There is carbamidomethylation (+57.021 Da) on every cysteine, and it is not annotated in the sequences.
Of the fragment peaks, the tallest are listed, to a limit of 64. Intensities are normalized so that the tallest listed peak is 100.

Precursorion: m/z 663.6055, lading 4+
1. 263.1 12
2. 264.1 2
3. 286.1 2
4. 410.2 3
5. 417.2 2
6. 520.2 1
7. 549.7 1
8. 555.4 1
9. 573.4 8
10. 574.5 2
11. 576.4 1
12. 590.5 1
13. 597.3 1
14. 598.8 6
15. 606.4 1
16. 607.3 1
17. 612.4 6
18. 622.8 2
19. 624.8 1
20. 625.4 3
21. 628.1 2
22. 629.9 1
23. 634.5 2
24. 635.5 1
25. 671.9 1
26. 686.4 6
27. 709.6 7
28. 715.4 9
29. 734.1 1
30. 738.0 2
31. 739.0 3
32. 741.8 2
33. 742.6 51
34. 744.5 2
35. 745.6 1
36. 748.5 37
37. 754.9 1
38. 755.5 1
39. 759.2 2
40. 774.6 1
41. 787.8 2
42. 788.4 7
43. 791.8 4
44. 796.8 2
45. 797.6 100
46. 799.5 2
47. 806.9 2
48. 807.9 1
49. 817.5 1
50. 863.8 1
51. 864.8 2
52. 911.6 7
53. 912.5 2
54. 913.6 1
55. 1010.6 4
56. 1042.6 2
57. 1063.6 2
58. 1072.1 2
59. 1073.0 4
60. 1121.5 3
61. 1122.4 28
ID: DCGVKENILRSLVSRGASVTVFPF (fairly confident)
Elemental formula: C117H191N33O35S
Calculated monoisotopic mass: 2650.3901 Da
Intensity explained: 19%
Protein's organism: Schizosaccharomyces pombe
Order taken from the database: D1-S18, V19-T20, P23-F24
Interpreted peaks:
  263.1 y2
  410.2 y3
  709.6 y6
  715.4 b20+++
  748.5 b21+++
  1072.1 b20++

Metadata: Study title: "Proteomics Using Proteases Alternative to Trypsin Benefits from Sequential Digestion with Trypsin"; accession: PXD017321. Sample from Schizosaccharomyces pombe OY26. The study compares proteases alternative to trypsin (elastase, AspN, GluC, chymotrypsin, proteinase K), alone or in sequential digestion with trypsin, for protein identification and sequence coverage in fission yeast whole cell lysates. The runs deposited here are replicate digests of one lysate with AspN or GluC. Experimental condition: strain: oy26; material: whole cell lysate; extract: in-gel digest with AspN. Proteolysis: Asp-N. The instrument in this experiment was LTQ Orbitrap Elite; ions were fragmented by CID. Expect fragment mass errors of up to 0.5 m/z.